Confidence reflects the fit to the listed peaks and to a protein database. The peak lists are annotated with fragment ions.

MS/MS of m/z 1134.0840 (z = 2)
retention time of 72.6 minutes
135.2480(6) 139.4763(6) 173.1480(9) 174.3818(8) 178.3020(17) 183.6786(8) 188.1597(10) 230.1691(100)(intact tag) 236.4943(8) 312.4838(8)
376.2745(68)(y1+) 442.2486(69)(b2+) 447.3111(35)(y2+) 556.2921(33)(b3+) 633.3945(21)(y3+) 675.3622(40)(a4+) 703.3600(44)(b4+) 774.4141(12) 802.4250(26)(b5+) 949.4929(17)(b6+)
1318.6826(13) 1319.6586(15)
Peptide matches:
  [TMT6plex]-PDNFVFGQSGAGNNWAK[TMT6plex]: high
Formula: C97[13C]8H153N25[15N]2O29
Theoretical neutral mass: 2266.1537 Da
Share of listed intensity explained: 79%
Precursor neutral mass: 2266.153 Da
Residues whose order the peaks leave open: P1-D2, G7-N14

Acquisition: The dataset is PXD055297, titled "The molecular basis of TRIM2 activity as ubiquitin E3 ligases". Species listed for the study: Homo sapiens and Mus musculus. Conditions of this sample: method: TMT isobaric labelling, high pH reversed-phase fractionation, nanoLC-MS/MS DDA; fraction: fraction 3. Digestion of the proteins employed trypsin. Frag. method: HCD.